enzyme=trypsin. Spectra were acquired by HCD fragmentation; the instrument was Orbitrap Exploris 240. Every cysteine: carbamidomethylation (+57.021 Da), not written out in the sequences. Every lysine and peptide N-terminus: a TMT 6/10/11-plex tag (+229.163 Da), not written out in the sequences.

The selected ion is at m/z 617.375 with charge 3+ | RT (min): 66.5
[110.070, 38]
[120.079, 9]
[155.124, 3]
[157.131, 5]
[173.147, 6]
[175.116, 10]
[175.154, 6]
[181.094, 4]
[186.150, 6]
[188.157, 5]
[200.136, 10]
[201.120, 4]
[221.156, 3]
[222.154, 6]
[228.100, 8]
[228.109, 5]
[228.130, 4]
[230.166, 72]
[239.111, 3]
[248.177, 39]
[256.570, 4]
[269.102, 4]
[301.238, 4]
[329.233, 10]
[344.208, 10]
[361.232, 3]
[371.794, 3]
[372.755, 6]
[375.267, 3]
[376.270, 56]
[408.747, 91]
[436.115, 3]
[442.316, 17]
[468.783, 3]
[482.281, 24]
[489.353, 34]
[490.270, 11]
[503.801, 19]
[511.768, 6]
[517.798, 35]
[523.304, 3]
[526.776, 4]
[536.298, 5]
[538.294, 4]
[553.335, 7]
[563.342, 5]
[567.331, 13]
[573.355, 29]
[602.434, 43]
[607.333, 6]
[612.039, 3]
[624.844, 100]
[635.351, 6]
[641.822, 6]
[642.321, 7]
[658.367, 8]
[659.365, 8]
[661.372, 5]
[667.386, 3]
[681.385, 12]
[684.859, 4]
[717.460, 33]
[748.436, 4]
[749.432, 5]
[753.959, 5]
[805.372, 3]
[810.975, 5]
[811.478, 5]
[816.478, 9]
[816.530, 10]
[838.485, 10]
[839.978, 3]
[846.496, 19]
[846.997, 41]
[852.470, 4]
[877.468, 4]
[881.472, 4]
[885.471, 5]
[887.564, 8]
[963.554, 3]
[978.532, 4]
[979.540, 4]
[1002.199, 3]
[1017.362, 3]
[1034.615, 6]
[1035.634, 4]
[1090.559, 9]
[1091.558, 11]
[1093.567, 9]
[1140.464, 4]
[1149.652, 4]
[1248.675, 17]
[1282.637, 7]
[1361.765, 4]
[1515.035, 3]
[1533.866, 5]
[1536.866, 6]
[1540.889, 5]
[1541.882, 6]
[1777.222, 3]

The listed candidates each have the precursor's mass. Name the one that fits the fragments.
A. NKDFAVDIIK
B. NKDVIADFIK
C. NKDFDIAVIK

A fits best.

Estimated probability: 99%
Explained peaks:
- F immonium, 120.079
- intact tag, 230.166
- b1, 344.208
- y1, 376.270
- b3²⁺, 408.747
- b4²⁺, 482.281
- y2, 489.353
- b5²⁺, 517.798
- b6²⁺, 567.331
- y3, 602.434
- b7²⁺, 624.844
- b8²⁺, 681.385
- y4, 717.460
- y9²⁺, 753.959
- b3, 816.478
- y5, 816.530
- y6, 887.564
- b4, 963.554
- y8, 1149.652
- b7, 1248.675
- b8, 1361.765